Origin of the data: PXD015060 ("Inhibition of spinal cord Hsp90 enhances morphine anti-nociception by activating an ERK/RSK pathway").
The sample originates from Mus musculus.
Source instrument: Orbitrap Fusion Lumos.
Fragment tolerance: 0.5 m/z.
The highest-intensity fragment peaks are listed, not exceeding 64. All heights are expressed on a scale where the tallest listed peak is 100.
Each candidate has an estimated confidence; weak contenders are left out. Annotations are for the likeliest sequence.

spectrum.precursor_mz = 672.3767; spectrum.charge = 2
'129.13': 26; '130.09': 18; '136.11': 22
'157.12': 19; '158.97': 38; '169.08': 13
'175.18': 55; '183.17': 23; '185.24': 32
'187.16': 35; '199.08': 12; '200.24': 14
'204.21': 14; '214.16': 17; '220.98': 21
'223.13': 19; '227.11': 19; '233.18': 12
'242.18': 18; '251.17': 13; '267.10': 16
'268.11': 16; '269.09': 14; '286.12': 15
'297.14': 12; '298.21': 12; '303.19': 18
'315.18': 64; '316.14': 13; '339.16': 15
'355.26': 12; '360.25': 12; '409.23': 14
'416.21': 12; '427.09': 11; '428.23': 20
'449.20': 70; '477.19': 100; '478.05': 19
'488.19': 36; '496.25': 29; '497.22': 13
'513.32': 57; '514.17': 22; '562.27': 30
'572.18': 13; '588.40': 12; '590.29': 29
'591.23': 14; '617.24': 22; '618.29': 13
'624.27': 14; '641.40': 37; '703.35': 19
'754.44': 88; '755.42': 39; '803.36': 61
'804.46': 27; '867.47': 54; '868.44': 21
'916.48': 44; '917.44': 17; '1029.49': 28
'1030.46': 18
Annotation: 175.18 -> y_1 +R; 303.19 -> y_2 +Q; 416.21 -> y_3 +L; 513.32 -> y_4 +P; 641.40 -> y_5 +Q; 754.44 -> y_6 +I; 867.47 -> y_7 +I; 477.19 -> b_4; 590.29 -> b_5 +I; 703.35 -> b_6 +I; 157.12 -> y_1-H2O; 286.12 -> y_2-NH3; 496.25 -> y_4-NH3; 183.17 -> a_2; 449.20 -> a_4; 478.05 -> b_4 13C; 514.17 -> y_4 13C; 591.23 -> b_5 13C; 755.42 -> y_6 13C; 868.44 -> y_7 13C
Putative peptide: [Ammonia-loss]-QVEHIIQPLQR (0.99)
Monoisotopic mass: 1342.7357 Da
Bond coverage: 7 of 10
Protein: Nesprin-1 (Syne1, Q6ZWR6)
Residues: 364-374
Species: Mus musculus
Measured neutral mass: 1342.739 Da
Order not shown by the fragments: Q1-H4